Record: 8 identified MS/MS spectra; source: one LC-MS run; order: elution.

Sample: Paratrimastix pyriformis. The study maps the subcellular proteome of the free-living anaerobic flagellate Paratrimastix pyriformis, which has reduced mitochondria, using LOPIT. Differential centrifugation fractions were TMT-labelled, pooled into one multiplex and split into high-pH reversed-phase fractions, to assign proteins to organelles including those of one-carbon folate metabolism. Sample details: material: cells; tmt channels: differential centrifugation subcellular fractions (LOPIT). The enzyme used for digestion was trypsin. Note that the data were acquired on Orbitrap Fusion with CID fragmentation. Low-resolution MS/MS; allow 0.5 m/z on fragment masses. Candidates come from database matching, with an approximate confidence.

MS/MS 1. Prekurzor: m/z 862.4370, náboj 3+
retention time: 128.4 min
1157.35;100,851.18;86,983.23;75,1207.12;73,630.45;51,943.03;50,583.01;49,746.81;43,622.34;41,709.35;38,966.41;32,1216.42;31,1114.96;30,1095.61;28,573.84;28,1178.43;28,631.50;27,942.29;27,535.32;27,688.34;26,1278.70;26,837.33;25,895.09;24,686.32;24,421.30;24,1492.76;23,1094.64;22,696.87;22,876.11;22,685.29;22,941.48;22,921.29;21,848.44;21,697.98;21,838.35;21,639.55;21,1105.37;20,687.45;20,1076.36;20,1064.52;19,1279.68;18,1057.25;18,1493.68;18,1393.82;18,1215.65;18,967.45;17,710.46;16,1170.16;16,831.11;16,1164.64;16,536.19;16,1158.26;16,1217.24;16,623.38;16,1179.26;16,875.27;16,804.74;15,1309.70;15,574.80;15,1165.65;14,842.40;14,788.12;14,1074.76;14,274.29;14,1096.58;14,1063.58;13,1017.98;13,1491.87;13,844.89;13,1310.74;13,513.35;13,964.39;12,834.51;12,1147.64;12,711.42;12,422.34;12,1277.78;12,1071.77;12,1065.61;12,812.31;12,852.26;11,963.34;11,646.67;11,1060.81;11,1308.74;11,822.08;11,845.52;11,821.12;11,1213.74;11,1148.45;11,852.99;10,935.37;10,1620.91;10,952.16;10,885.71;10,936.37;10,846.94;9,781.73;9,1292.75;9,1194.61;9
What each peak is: 274.29 (y2 +VR) | 421.30 (y3 +F) | 535.32 (y4 +N) | 622.34 (y5 +S) | 709.35 (y6 +S) | 837.33 (y7 +Q) | 966.41 (y8 +E) | 1094.64 (y9 +Q) | 1308.74 (y11 +DV) | 513.35 (b3 +(+229.16)-VLA) | 1063.58 (b7) | 1164.64 (b8 +T) | 583.01 (b8^2+) | 696.87 (b10^2+ +ID) | 1491.87 (b11 +V) | 746.81 (b11^2+) | 1147.64 (b18-18^2+ or b8-17) | 623.38 (y5 iso1) | 710.46 (y6 iso1) | 967.45 (y8 iso1) | 1165.65 (b8 iso1)
Top hit: (+229.16)-VLADC(+57.02)FQTIDVQEQSSNFVR
Est. probability: 90%
Not ruled out: none
Calculated monoisotopic mass: 2584.2794 Da
Intensity explained: 23%
Backbone bonds with an ion: 13 of 19

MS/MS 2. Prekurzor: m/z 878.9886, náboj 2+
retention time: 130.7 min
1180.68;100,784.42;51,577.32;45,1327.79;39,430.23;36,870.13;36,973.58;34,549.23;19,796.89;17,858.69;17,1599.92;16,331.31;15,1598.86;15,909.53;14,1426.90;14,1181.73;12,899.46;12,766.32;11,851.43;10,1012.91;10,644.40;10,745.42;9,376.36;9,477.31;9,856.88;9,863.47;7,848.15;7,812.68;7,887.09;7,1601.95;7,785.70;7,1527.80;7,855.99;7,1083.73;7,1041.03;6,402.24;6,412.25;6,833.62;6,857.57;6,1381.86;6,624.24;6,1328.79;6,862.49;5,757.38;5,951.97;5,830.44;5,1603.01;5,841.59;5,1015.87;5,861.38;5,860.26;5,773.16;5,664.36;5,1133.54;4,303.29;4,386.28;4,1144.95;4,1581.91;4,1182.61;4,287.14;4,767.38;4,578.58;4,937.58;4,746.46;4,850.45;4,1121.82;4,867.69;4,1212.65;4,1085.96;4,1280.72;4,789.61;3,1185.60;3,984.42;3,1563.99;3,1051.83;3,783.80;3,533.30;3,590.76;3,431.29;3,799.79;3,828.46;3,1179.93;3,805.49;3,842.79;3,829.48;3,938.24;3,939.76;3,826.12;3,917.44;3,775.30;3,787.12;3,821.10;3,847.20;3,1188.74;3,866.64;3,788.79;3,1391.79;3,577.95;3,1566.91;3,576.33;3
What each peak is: 376.36 (y1 +K(+229.16)) | 477.31 (y2 +T) | 784.42 (y4 +C(+57.02)F) | 899.46 (y5 +D) | 1083.73 (y7 +AL) | 1180.68 (y8 +P) | 1327.79 (y9 +F) | 1426.90 (y10 +V) | 331.31 (b1 +(+229.16)-T) | 430.23 (b2 +V) | 577.32 (b3 +F) | 745.42 (b5 +PA) | 858.69 (b6 +L) | 973.58 (b7 +D) | 1133.54 (b8 +C(+57.02)) | 1280.72 (b9 +F) | 1381.86 (b10 +T) | 766.32 (y4-18) | 412.25 (b2-18) | 303.29 (a1) | 402.24 (a2) | 549.23 (a3) | 870.13 (prec-18^2+) | 431.29 (b2 iso1) | 746.46 (b5 iso1) | 1181.73 (y8 iso1) | 1328.79 (y9 iso1)
Top hit: (+229.16)-TVFPALDC(+57.02)FTK(+229.16)
Est. probability: 99%
Not ruled out: none
Calculated monoisotopic mass: 1755.9635 Da
Intensity explained: 58%
Backbone bonds with an ion: 10 of 10

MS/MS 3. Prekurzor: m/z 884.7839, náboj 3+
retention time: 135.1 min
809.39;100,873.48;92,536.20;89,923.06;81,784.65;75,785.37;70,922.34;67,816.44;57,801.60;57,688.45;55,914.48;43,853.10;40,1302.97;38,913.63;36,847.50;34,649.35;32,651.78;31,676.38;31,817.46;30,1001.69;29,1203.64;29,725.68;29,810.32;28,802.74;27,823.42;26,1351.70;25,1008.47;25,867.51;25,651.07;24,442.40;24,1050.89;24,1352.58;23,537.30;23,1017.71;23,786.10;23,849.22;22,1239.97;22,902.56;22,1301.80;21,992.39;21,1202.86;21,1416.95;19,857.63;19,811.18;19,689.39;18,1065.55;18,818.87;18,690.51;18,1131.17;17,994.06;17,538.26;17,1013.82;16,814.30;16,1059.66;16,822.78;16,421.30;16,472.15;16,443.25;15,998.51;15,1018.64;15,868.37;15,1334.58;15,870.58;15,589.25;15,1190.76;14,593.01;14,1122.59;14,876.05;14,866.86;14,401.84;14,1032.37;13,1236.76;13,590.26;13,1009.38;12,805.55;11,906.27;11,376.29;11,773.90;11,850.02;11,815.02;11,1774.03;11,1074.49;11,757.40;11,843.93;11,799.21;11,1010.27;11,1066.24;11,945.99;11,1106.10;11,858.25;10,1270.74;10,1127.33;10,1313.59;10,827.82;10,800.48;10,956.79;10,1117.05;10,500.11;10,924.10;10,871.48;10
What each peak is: 421.30 (y3 +M(+15.99)VR) | 536.20 (y4 +D) | 649.35 (y5 +I) | 809.39 (y6 +C(+57.02)) | 1008.47 (y8 +QA) | 1122.59 (y9 +N) | 1351.70 (y11 +DN) | 676.38 (y11^2+) | 876.05 (y15^2+) | 1106.10 (y19^2+) | 442.40 (b2 +(+229.16)-IV) | 688.45 (b4 +FV) | 801.60 (b5 +L) | 902.56 (b6 +T) | 1017.71 (b7 +D) | 1202.86 (b9 +GQ) | 1301.80 (b10 +V) | 651.78 (b10^2+) | 823.42 (b13^2+ +DNN) | 922.34 (b15^2+ +QA) | 1117.05 (b18^2+ +C(+57.02)ID) | 1334.58 (y11-17) | 913.63 (b15-18^2+) | 537.30 (y4 iso1) | 689.39 (b4 iso1) | 802.74 (b5 iso1) | 810.32 (y6 iso1) | 1009.38 (y8 iso1) | 1018.64 (b7 iso1) | 1352.58 (y11 iso1)
Top hit: (+229.16)-IVFVLTDGQVDNNQAC(+57.02)IDM(+15.99)VR
Est. probability: 99%
Not ruled out: none
Calculated monoisotopic mass: 2651.3250 Da
Intensity explained: 38%
Backbone bonds with an ion: 13 of 20

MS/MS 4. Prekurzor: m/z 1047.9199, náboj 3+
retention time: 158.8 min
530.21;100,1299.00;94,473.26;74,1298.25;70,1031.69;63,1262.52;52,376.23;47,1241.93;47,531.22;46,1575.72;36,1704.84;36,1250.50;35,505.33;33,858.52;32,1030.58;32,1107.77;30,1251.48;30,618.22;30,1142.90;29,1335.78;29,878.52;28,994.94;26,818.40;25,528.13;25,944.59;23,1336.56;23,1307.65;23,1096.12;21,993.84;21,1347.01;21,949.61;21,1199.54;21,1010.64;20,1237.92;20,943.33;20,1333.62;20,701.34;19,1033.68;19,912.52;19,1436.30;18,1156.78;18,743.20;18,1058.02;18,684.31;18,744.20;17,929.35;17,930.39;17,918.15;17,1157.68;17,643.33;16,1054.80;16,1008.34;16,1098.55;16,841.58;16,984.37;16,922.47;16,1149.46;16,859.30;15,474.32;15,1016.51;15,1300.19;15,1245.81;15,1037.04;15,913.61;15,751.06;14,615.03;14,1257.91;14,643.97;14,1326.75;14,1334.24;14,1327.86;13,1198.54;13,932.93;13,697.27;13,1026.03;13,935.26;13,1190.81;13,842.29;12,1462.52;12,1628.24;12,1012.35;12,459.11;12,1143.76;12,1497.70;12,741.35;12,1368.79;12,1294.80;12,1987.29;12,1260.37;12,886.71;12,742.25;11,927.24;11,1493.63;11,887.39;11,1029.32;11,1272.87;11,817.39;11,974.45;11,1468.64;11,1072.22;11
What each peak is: 376.23 (y1 +K(+229.16)) | 473.26 (y2 +P) | 530.21 (y3 +G) | 643.33 (y4 +L) | 858.52 (y6 +NT) | 929.35 (y7 +A) | 1156.78 (y9 +QV) | 1368.79 (y11 +LV) | 1307.65 (y24^2+) | 528.13 (b3 +(+229.16)-NLA) | 751.06 (b13^2+) | 887.39 (b16^2+ +SDA) | 993.84 (b18^2+ +LV) | 1250.50 (b23^2+) | 912.52 (y7-17) | 1010.64 (y8-18) | 1190.81 (b22-18^2+) | 1199.54 (b10 or b22^2+) | 474.32 (y2 iso1) | 531.22 (y3 iso1) | 1157.68 (y9 iso1)
Top hit: (+229.16)-NLATISIAEGSVDSDALVQVANTLGPK(+229.16)
Est. probability: 99%
Not ruled out: none
Calculated monoisotopic mass: 3140.7335 Da
Intensity explained: 27%
Backbone bonds with an ion: 10 of 26

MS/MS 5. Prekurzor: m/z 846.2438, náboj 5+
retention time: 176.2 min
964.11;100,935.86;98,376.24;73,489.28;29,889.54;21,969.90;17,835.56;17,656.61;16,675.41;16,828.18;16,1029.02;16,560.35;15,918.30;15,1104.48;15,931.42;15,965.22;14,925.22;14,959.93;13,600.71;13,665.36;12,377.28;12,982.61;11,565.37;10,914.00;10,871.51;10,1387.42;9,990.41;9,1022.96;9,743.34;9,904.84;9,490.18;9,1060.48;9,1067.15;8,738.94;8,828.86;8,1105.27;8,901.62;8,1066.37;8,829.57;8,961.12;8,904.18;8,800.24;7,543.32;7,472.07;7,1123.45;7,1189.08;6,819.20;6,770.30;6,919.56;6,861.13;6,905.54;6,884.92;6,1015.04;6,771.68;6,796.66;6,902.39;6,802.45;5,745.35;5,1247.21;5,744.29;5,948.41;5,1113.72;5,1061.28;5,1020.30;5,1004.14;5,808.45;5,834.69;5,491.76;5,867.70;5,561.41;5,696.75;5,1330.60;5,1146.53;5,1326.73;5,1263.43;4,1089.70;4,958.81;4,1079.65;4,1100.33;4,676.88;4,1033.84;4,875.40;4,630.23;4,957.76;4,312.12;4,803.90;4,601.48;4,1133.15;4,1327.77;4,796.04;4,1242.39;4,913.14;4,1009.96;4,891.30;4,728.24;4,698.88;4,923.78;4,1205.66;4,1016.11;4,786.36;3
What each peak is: 376.24 (y1 +K(+229.16)) | 489.28 (y2 +I) | 560.35 (y3 +A) | 675.41 (y4 +D) | 889.54 (y15^2+) | 743.34 (b5) | 982.61 (b8 +PAA) | 565.37 (b9^2+ +M(+15.99)) | 665.36 (b11^2+ +AE) | 738.94 (b12^2+ +F) | 377.28 (y1 iso1) | 490.18 (y2 iso1) | 561.41 (y3 iso1) | 744.29 (b5 iso1)
Top hit: (+229.16)-LAEISPAAM(+15.99)AEFNSFLPAAWSHANPVDILGDADAIK(+229.16)
Est. probability: 90%
Not ruled out: none
Calculated monoisotopic mass: 4226.1764 Da
Intensity explained: 23%
Backbone bonds with an ion: 10 of 35

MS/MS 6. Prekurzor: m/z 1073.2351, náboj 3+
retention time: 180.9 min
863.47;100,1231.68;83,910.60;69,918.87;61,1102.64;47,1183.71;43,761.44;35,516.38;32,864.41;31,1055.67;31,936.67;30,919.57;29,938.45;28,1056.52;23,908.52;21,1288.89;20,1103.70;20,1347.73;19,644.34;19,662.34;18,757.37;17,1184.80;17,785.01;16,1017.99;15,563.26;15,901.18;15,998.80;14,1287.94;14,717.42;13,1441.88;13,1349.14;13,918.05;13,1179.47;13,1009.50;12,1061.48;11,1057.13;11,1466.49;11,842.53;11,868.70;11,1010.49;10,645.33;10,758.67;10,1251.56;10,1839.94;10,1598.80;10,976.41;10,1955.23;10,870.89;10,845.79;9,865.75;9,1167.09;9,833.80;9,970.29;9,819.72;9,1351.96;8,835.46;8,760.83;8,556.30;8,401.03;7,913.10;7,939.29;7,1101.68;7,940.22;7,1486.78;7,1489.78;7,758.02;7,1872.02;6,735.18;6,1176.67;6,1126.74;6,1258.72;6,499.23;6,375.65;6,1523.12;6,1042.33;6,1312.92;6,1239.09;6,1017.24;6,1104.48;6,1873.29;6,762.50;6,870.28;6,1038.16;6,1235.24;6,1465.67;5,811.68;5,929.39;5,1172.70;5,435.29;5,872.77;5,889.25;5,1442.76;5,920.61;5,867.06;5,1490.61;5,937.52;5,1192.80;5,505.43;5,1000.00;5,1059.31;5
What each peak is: 516.38 (y4) | 644.34 (y5 +Q) | 757.37 (y6 +L) | 1055.67 (y9 +GQL) | 1126.74 (y10 +A) | 1183.71 (y11 +G) | 889.25 (y17^2+) | 1466.49 (y29^2+) | 556.30 (b4) | 863.47 (b7 +PPI) | 1102.64 (b10 +PAA) | 1312.92 (b12 +PL) | 1441.88 (b13 +E) | 865.75 (b16^2+ +GC(+57.02)A) | 901.18 (b17^2+ +A) | 1872.02 (b18 +A) | 936.67 (b18^2+) | 1017.99 (b19^2+ +Y) | 1287.94 (b25^2+) | 1351.96 (b26^2+ +Q) | 1101.68 (b22-18^2+) | 864.41 (b7 iso1) | 1056.52 (y9 iso1) | 1103.70 (b10 iso1) | 1184.80 (y11 iso1) | 1442.76 (b13 iso1)
Top hit: (+229.16)-GPDGPPIPAAPLEGC(+57.02)AAAYGAGQLLQDLLR
Est. probability: 99%
Not ruled out: none
Calculated monoisotopic mass: 3216.6804 Da
Intensity explained: 38%
Backbone bonds with an ion: 15 of 29

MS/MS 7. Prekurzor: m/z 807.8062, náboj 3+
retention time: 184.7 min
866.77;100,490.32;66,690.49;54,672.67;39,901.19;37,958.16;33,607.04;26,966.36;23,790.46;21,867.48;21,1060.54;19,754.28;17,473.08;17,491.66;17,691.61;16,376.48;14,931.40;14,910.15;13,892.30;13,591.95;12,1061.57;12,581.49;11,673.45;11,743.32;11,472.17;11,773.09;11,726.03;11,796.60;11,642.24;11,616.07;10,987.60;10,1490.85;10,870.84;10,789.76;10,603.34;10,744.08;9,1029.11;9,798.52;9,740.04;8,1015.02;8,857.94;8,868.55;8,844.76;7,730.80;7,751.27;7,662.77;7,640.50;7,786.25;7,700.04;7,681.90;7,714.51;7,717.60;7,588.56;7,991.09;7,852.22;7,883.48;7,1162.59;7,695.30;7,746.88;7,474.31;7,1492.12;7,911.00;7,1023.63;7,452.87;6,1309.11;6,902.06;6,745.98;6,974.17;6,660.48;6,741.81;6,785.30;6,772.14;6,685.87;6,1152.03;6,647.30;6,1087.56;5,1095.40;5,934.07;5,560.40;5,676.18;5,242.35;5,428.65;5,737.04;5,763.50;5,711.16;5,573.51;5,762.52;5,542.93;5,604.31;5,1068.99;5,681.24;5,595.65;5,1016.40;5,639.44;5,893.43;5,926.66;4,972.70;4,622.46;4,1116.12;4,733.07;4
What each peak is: 376.48 (y1 +K(+229.16)) | 490.32 (y2 +N) | 603.34 (y3 +L) | 690.49 (y4 +S) | 931.40 (y6 +QL) | 472.17 (b2 +(+229.16)-LE) | 581.49 (b9^2+) | 1490.85 (b12 +SLE) | 745.98 (b12^2+) | 910.15 (b15^2+ +QLS) | 1023.63 (b17^2+ +LN) | 616.07 (b10-18^2+) | 901.19 (b15-18^2+) | 672.67 (b11-18^2+ or y10-18^2+) | 866.77 (y14^2+ or b14^2+) | 1060.54 (y7 or b8) | 604.31 (y3 iso1) | 691.61 (y4 iso1)
Top hit: (+229.16)-LEAFLGSLTSLEQLSLNK(+229.16)
Est. probability: 90%
Not ruled out: none
Calculated monoisotopic mass: 2420.3932 Da
Intensity explained: 39%
Backbone bonds with an ion: 7 of 17

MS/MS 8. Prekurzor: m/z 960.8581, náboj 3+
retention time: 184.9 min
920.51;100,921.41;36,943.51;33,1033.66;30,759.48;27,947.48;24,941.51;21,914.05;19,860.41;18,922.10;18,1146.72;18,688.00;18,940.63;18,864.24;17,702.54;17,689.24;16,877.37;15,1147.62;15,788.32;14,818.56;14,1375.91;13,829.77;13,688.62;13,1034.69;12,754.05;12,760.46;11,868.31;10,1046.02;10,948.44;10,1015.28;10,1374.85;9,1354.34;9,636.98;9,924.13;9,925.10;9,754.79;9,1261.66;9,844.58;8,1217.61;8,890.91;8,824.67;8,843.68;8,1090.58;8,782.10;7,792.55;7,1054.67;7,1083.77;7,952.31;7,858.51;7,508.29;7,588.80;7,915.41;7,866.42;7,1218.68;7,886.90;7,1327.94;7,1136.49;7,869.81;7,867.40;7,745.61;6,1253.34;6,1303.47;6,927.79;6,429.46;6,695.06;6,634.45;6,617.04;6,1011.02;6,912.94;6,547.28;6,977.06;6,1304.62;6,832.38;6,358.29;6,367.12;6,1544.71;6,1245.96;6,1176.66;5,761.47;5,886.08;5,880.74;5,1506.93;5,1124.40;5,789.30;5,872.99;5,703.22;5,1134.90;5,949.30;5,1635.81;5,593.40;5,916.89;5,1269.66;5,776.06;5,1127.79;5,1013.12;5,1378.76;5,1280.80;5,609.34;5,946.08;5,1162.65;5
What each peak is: 609.34 (y5) | 920.51 (y8 +PTI) | 1033.66 (y9 +L) | 1146.72 (y10 +I) | 1374.85 (y12 +EV) | 688.00 (y12^2+) | 1011.02 (y18^2+) | 759.48 (b5) | 860.41 (b6 +T) | 947.48 (b7 +S) | 754.05 (b12^2+) | 1635.81 (b13 +E) | 818.56 (b13^2+) | 868.31 (b14^2+ +V) | 844.58 (y15-18^2+) | 915.41 (b15-18^2+) | 760.46 (b5 iso1) | 921.41 (y8 iso1) | 948.44 (b7 iso1) | 1034.69 (y9 iso1)
Top hit: (+229.16)-NSTNITSPMEAMEVILPTIAHLIR
Est. probability: 99%
Not ruled out: none
Calculated monoisotopic mass: 2879.5452 Da
Intensity explained: 36%
Backbone bonds with an ion: 9 of 23